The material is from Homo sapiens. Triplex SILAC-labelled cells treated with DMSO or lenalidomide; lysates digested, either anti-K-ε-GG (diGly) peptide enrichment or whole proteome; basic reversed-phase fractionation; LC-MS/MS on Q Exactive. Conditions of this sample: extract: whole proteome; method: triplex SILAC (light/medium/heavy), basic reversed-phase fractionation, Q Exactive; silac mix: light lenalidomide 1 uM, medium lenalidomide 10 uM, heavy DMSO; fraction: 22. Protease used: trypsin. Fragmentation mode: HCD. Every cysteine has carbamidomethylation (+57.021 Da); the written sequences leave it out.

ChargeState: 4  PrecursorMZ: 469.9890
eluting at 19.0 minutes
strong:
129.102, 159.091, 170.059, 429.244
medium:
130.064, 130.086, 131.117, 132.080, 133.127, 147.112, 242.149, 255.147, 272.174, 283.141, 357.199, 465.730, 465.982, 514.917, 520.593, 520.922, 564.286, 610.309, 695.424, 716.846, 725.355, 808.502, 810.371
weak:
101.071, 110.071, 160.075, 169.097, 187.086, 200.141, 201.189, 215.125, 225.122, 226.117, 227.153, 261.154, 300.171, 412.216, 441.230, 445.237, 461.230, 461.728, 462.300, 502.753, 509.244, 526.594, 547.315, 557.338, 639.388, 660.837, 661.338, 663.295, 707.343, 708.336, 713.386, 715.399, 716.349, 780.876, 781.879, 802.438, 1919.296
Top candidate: WLQETSKDSSGTKPANK (99%)
Modifications: none
Precursor error: -3.1 ppm
Matched intensity: 46%
Bond coverage: 13 of 16
Taxon: Homo sapiens
Stretches of unproven order: S6-K7, G11-T12, P14-A15
Ions assigned:
- 101.071: Imm-Q
- 129.102: y1-H2O
- 130.086: y1-NH3
- 147.112: y1
- 159.091: Imm-W
- 215.125: y4²⁺
- 261.154: y2
- 272.174: a2
- 300.171: b2
- 412.216: y4-NH3
- 429.244: y4
- 445.237: y9²⁺
- 465.730: p-NH3⁴⁺
- 465.982: p-NH3⁴⁺ isotope
- 502.753: y10²⁺
- 526.594: y15³⁺
- 557.338: y5
- 564.286: y16³⁺
- 610.309: y12²⁺
- 660.837: y13²⁺
- 715.399: y7
- 716.846: y14-NH3²⁺
- 725.355: y14²⁺
- 780.876: y15-NH3²⁺
- 802.438: y8